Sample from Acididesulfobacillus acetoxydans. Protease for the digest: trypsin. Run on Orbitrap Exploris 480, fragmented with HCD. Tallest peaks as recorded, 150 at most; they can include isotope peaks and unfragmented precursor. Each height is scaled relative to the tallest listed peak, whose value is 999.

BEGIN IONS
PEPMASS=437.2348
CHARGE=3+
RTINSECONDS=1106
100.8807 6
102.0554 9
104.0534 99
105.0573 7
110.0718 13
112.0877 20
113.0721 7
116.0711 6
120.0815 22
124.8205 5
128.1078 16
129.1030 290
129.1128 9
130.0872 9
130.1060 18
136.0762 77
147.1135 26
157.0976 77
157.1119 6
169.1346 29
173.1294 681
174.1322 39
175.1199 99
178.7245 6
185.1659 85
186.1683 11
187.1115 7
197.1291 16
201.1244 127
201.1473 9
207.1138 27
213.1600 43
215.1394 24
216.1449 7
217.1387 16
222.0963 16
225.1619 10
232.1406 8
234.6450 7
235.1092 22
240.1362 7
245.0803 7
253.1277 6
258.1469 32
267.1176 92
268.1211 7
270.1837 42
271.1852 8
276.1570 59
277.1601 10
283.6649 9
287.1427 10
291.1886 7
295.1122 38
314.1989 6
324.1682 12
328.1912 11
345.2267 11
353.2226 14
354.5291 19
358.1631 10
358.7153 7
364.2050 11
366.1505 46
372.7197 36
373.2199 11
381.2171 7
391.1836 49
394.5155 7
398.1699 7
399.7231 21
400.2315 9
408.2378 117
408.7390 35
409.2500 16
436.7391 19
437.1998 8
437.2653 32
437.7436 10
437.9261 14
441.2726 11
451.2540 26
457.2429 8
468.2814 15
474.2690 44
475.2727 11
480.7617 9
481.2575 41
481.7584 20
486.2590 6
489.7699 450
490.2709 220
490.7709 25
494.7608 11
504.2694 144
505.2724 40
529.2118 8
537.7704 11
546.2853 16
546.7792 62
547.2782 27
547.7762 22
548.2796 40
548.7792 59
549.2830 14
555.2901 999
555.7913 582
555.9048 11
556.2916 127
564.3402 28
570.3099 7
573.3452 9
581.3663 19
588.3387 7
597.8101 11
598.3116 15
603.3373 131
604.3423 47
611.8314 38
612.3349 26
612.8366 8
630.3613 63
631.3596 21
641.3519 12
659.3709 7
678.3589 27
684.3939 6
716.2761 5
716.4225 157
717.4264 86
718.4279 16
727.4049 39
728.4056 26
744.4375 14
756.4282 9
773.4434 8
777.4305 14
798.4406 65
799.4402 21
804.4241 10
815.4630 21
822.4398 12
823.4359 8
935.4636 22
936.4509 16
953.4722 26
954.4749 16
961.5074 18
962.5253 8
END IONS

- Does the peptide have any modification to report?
  The answer is no.

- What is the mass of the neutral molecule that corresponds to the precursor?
  M = (m/z − 1.00728) × 3 = 1308.683 Da.

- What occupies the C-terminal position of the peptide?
  Arginine [R].

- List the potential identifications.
  SLMYAYIHRR
Assignment confidence: secure

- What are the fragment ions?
  m/z 104.0534: Imm-M
m/z 105.0573: Imm-M isotope
m/z 110.0718: Imm-H
m/z 112.0877: Imm-R-NH3
m/z 129.1128: Imm-R
m/z 136.0762: Imm-Y
m/z 173.1294: a2
m/z 174.1322: a2 isotope
m/z 175.1199: y1
m/z 201.1244: b2
m/z 207.1138: internal-YA-CO
m/z 234.6450: y3^2+
m/z 235.1092: internal-YA
m/z 267.1176: internal-MY-CO
m/z 268.1211: internal-MY-CO isotope
m/z 291.1886: y4^2+
m/z 295.1122: internal-MY
m/z 314.1989: y2-NH3
m/z 364.2050: y5-NH3^2+
m/z 366.1505: internal-MYA
m/z 372.7197: y5^2+
m/z 373.2199: y5^2+ isotope
m/z 398.1699: internal-YAY
m/z 399.7231: y6-NH3^2+
m/z 408.2378: y6^2+
m/z 408.7390: y6^2+ isotope
m/z 451.2540: y3-NH3
m/z 468.2814: y3
m/z 481.2575: y7-NH3^2+
m/z 481.7584: y7-NH3^2+ isotope
m/z 489.7699: y7^2+
m/z 490.2709: y7^2+ isotope
m/z 490.7709: y7^2+ 2nd isotope
m/z 529.2118: internal-MYAY
m/z 546.7792: y8-NH3^2+
m/z 547.2782: y8-NH3^2+ isotope
m/z 547.7762: y8-NH3^2+ 2nd isotope
m/z 555.2901: y8^2+
m/z 555.7913: y8^2+ isotope
m/z 556.2916: y8^2+ 2nd isotope
m/z 564.3402: y4-NH3
m/z 581.3663: y4
m/z 611.8314: y9^2+
m/z 612.3349: y9^2+ isotope
m/z 612.8366: y9^2+ 2nd isotope
m/z 727.4049: y5-NH3
m/z 728.4056: y5-NH3 isotope
m/z 744.4375: y5
m/z 798.4406: y6-NH3
m/z 799.4402: y6-NH3 isotope
m/z 815.4630: y6
m/z 961.5074: y7-NH3
Likely interfering peptide: GVLVLDEK (2+, m/z 436.76): y1 147.1135, b2 157.0976, b3 270.1837, y2 276.1570, y3 391.1836, y4 504.2694, y5 603.3373, y6 716.4225